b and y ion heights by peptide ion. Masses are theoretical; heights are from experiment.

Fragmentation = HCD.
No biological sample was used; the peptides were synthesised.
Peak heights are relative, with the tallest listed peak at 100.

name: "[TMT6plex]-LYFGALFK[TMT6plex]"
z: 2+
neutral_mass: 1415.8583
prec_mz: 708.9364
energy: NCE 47
masses: [343.254, 376.276, 506.318, 523.344, 636.428, 653.386, 707.465, 710.407, 764.487, 781.445, 894.529, 911.555]
heights: [100, 36, 33, 21, 7, 10, 3, 21, 6, 13, 3, 3]
annotation: ["b1", "y1", "b2", "y2", "y3", "b3", "y4", "b4", "y5", "b5", "b6", "y6"]

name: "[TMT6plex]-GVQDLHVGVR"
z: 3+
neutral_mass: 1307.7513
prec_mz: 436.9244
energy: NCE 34
masses: [175.119, 274.187, 284.172, 287.192, 331.209, 340.714, 386.260, 430.277, 440.248, 489.782, 514.319, 518.293, 567.336, 629.346, 680.420, 742.430, 795.447]
heights: [17, 2, 66, 4, 50, 25, 19, 89, 21, 2, 10, 3, 33, 100, 4, 28, 3]
annotation: ["y1", "y2", "y5++", "b1", "y3", "y6++", "b2", "y4", "b6++", "b7++", "b3", "b8++", "y5", "b4", "y6", "b5", "y7"]

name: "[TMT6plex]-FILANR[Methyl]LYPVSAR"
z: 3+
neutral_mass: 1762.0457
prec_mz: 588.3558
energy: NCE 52
masses: [175.119, 246.156, 265.158, 333.188, 377.239, 432.257, 479.805, 490.323, 529.309, 536.347, 603.407, 617.879, 674.444, 692.373, 788.487, 805.457]
heights: [93, 12, 2, 20, 100, 9, 19, 77, 39, 6, 40, 3, 16, 12, 7, 9]
annotation: ["y1", "y2", "y5++", "y3", "b1", "y4", "b6++", "b2", "y5", "b7++", "b3", "b8++", "b4", "y6", "b5", "y7"]

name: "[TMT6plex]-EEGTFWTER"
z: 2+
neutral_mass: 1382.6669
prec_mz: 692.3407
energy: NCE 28
masses: [175.119, 304.162, 359.213, 405.209, 488.255, 545.277, 591.289, 646.325, 738.357, 793.393, 839.405, 896.426, 979.472, 1025.469, 1080.520, 1209.562]
heights: [100, 8, 35, 6, 33, 6, 7, 18, 4, 37, 2, 21, 19, 20, 11, 28]
annotation: ["y1", "y2", "b1", "y3", "b2", "b3", "y4", "b4", "y5", "b5", "y6", "y7", "b6", "y8", "b7", "b8"]

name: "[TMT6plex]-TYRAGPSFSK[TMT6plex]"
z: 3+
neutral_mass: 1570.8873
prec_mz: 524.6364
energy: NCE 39
masses: [325.695, 331.218, 376.276, 389.724, 397.734, 426.245, 438.250, 463.308, 481.766, 494.281, 539.814, 555.301, 598.817, 610.376, 621.346, 650.382, 697.408, 794.461, 851.482, 922.520]
heights: [33, 18, 66, 14, 21, 3, 7, 100, 12, 15, 3, 7, 11, 52, 18, 4, 57, 19, 15, 11]
annotation: ["b3++", "b1", "y1", "b5++", "y5++", "y6++", "b6++", "y2", "b7++", "b2", "y8++", "b8++", "b9++", "y3", "y9++", "b3", "y4", "y5", "y6", "y7"]

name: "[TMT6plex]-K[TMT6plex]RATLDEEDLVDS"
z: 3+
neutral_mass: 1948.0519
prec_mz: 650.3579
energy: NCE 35
masses: [106.050, 221.077, 320.145, 514.853, 572.366, 636.887, 701.409, 758.922, 815.464, 864.998, 922.512]
heights: [4, 14, 1, 1, 16, 3, 4, 100, 21, 3, 1]
annotation: ["y1", "y2", "y3", "b5++", "b6++", "b7++", "b8++", "b9++", "b10++", "b11++", "b12++"]

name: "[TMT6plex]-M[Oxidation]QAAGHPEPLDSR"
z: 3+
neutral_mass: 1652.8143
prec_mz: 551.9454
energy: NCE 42
masses: [175.119, 262.151, 294.161, 377.178, 407.209, 421.213, 490.262, 505.264, 534.261, 576.301, 587.315, 647.338, 704.360, 716.357, 813.410, 841.419]
heights: [12, 100, 7, 6, 16, 3, 4, 5, 3, 5, 63, 10, 23, 6, 52, 4]
annotation: ["y1", "y2", "y5++", "y3", "y7++", "b6++", "y4", "b2", "b8++", "b3", "y5", "b4", "b5", "y6", "y7", "b6"]

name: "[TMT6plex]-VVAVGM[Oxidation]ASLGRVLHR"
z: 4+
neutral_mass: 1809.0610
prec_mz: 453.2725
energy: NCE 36
masses: [175.119, 312.178, 329.239, 369.230, 425.262, 425.772, 428.307, 469.288, 499.344, 504.807, 524.330, 578.324, 598.413, 606.835, 655.434]
heights: [30, 3, 21, 5, 4, 8, 45, 24, 100, 46, 5, 7, 12, 18, 26]
annotation: ["y1", "y2", "b1", "y6++", "y3", "y7++", "b2", "y8++", "b3", "y9++", "y4", "y10++", "b4", "y11++", "b5"]

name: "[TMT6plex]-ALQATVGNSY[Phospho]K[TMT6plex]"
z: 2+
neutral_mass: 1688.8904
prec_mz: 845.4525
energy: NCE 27
masses: [301.207, 376.276, 414.291, 542.350, 613.387, 619.305, 695.352, 706.337, 714.435, 813.503, 820.380, 870.525, 877.402, 976.470, 984.568, 1071.600, 1077.518, 1148.555, 1276.614, 1389.698]
heights: [46, 24, 54, 61, 49, 5, 5, 19, 36, 69, 16, 14, 100, 27, 12, 5, 33, 28, 7, 15]
annotation: ["b1", "y1", "b2", "b3", "b4", "y2", "y10++", "y3", "b5", "b6", "y4", "b7", "y5", "y6", "b8", "b9", "y7", "y8", "y9", "y10"]

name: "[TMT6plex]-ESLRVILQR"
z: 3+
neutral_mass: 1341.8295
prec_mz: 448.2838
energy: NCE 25
masses: [175.119, 303.178, 358.219, 359.213, 407.753, 416.262, 446.245, 464.295, 492.819, 520.837, 529.346, 559.329, 584.866, 628.414]
heights: [64, 14, 71, 21, 14, 43, 29, 36, 36, 64, 50, 14, 100, 50]
annotation: ["y1", "y2", "b4++", "b1", "b5++", "y3", "b2", "b6++", "y8++", "b7++", "y4", "b3", "b8++", "y5"]

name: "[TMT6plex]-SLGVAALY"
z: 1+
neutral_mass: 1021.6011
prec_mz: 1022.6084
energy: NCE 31
masses: [295.165, 317.202, 430.286, 487.308, 586.376, 657.413, 728.450, 841.534]
heights: [1, 16, 19, 44, 67, 83, 100, 46]
annotation: ["y2", "b1", "b2", "b3", "b4", "b5", "b6", "b7"]